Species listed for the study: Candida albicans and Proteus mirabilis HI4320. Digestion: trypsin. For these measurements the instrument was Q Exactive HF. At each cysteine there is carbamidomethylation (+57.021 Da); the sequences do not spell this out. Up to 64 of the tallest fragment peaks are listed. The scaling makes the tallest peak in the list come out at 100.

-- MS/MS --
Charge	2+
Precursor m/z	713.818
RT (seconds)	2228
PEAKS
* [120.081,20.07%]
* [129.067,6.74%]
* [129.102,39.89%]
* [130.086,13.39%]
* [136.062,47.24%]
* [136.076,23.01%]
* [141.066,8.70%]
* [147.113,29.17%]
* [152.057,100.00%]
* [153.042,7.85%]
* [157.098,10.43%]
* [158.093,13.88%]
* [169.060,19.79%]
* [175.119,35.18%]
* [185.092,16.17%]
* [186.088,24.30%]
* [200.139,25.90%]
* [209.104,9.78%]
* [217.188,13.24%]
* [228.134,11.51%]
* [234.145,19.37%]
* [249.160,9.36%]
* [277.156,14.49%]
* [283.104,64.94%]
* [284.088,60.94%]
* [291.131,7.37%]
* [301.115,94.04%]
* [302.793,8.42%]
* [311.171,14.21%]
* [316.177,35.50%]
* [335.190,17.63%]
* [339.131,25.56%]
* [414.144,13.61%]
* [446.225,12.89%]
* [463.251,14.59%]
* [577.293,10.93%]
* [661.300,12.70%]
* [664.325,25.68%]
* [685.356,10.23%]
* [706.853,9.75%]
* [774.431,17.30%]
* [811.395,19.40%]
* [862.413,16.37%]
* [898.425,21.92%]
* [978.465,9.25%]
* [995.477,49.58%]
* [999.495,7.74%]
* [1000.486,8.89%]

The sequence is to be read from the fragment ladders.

The neutral mass is 1425.621 Da for the 2+ precursor at m/z 713.818.

y-ion series, C-terminus onward, starting at 19.018 (water plus a proton):
y1 147.113: +128.095 = K
y2 234.145: +87.032 = S
y3 335.190: +101.045 = T
y4 463.251: +128.061 = Q
y5 577.293: +114.042 = N
y6 664.325: +87.032 = S
y7 811.395: +147.070 = F
y8 898.425: +87.030 = S
y9 995.477: +97.052 = P
Beyond the last y ion, up to the whole peptide (MH+): 431.15 = a gap that this step does not resolve

b-ion series, N-terminus onward, starting at 1.007 (a proton):
b2 186.088: +185.081 = a mass that would fit A + N, or G + Q
b3 301.115: +115.027 = D

From b 301.115, y 995.477 and the neutral mass: 131.04 = M

From these steps alone: (185.081 Da)DMPSFSNQTSK.

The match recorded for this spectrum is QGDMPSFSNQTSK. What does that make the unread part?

185.081: QG, 185.080 by calculation
The whole peptide comes to 1425.619 Da, against 1425.621 measured.

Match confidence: secure
Assignments:
301.12: b3
283.10: b3-H2O
284.09: b3-NH3
995.48: y9
129.10: y1-H2O
147.11: y1
664.33: y6
186.09: b2
898.43: y8
120.08: Imm-F
169.06: b2-NH3
811.40: y7
234.15: y2
335.19: y3
185.09: internal-PS
463.25: y4
158.09: a2
414.14: b4-H2O
130.09: y1-NH3
446.23: y4-NH3
577.29: y5
157.10: internal-PS-CO